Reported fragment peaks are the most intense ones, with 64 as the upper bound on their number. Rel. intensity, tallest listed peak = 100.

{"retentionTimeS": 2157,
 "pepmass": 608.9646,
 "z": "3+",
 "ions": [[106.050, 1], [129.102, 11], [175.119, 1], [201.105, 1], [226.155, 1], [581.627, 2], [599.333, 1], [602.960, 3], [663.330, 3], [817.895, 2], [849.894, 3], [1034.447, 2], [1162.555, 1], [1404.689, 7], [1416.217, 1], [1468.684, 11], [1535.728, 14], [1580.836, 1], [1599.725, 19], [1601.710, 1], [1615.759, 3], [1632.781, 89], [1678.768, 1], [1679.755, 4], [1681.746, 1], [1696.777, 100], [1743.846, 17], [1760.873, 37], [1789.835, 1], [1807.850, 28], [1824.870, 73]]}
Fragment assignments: y14 (1696.777), y14-CH4SO (1632.781), p (1824.870), y13 (1599.725), y13-CH4SO (1535.728), y12 (1468.684), y12-CH4SO (1404.689), y14-NH3 (1679.755), y5 (663.330), p-H2O³⁺ (602.960), b2 (226.155), y14-H2O (1678.768), y5-CH4SO (599.333), b10 (1162.555), y1 (175.119)
Ranking: {"KPMSQMRMATPM(+15.99)LMR": "55%", "KPMSQMRMATPMLM(+15.99)R": "30%"}
Too few site-determining ions to place the modification firmly.
Precursor neutral mass: 1823.872 Da

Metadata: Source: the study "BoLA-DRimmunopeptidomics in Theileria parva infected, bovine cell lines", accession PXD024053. The sample derives from Bos taurus. Sample preparation did not include digestion with a protease.